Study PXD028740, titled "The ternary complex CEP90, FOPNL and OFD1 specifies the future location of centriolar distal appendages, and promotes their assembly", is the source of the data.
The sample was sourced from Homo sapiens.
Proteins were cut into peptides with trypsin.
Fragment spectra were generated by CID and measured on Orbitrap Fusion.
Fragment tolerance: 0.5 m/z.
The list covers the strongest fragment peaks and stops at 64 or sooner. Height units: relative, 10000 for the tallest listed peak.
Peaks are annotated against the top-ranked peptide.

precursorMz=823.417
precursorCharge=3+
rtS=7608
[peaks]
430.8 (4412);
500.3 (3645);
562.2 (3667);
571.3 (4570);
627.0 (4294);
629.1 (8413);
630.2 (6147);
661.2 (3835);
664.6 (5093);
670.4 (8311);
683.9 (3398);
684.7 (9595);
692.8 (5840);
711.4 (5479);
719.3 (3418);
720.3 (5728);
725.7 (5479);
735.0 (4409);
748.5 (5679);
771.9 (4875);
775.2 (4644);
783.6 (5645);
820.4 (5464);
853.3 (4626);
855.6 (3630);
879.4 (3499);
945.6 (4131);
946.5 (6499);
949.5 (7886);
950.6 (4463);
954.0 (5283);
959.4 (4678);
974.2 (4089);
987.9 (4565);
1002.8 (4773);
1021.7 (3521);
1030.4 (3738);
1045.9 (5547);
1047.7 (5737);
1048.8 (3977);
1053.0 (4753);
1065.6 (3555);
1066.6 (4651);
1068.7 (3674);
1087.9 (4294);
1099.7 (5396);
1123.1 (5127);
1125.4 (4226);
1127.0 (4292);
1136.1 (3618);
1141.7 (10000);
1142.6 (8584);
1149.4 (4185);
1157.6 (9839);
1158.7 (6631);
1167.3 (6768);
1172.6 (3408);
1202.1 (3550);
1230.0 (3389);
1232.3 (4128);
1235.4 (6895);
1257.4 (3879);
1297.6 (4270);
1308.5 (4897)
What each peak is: 1141.7 [y11]; 1157.6 [b11]; 1142.6 [y11 isotope]; 629.1 [b12++]; 670.4 [b7]; 1158.7 [b11 isotope]; 664.6 [b13++]; 571.3 [b6]; 945.6 [y9]; 974.2 [b19++]; 500.3 [b5]
Assignment: LSDALAVEDDQVAPVPLNVVETSS (0.70)